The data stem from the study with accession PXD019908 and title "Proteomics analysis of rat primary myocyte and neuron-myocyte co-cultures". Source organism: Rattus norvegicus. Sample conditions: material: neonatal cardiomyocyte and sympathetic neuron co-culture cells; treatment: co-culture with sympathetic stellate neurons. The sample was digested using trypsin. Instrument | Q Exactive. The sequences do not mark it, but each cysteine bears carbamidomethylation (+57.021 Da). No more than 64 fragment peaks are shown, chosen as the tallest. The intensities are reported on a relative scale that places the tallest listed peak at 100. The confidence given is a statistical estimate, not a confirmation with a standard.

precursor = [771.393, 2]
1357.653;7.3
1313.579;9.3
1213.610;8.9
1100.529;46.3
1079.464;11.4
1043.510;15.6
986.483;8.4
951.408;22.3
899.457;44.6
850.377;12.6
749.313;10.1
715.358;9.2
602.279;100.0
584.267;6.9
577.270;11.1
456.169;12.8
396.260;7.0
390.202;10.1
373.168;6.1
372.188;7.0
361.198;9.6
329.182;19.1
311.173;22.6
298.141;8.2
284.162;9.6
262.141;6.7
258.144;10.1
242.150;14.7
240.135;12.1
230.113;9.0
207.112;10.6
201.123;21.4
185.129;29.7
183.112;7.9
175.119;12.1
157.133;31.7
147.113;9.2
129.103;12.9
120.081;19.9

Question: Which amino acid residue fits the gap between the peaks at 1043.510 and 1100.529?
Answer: Spacing 57.019 -> glycine (G), residue mass 57.021.

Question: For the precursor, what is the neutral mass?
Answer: Neutral mass: 1540.771 Da; formula: (m/z − 1.00728) × 2.

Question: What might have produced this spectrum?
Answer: ALGSLGGSPSLPDQDK
Match probability: 0.99
Alternative assignments: none close

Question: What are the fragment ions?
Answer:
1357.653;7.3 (y14)
1313.579;9.3 (?)
1213.610;8.9 (y12)
1100.529;46.3 (y11)
1079.464;11.4 (?)
1043.510;15.6 (y10)
986.483;8.4 (y9)
951.408;22.3 (?)
899.457;44.6 (y8)
850.377;12.6 (?)
749.313;10.1 (?)
715.358;9.2 (y6)
602.279;100.0 (y5)
584.267;6.9 (y5-18)
577.270;11.1 (?)
456.169;12.8 (?)
396.260;7.0 (?)
390.202;10.1 (y3)
373.168;6.1 (y3-17)
372.188;7.0 (y3-18)
361.198;9.6 (?)
329.182;19.1 (b4)
311.173;22.6 (b4-18)
298.141;8.2 (?)
284.162;9.6 (?)
262.141;6.7 (y2)
258.144;10.1 (internal LGS)
242.150;14.7 (b3)
240.135;12.1 (internal LGS-18)
230.113;9.0 (?)
207.112;10.6 (?)
201.123;21.4 (internal SL)
185.129;29.7 (b2)
183.112;7.9 (internal SL-18)
175.119;12.1 (?)
157.133;31.7 (a2)
147.113;9.2 (y1)
129.103;12.9 (y1-18)
120.081;19.9 (?)

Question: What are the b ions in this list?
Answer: b2, b3 and b4.

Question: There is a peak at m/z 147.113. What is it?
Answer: Peak m/z 147.113 -> y1: the last residue (K), charge 1+.

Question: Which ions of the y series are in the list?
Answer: y1, y2, y3, y5, y6, y8, y9, y10, y11, y12 and y14.

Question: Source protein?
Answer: A-kinase anchor protein 12 (Akap12, Q5QD51), residues 1345 to 1360.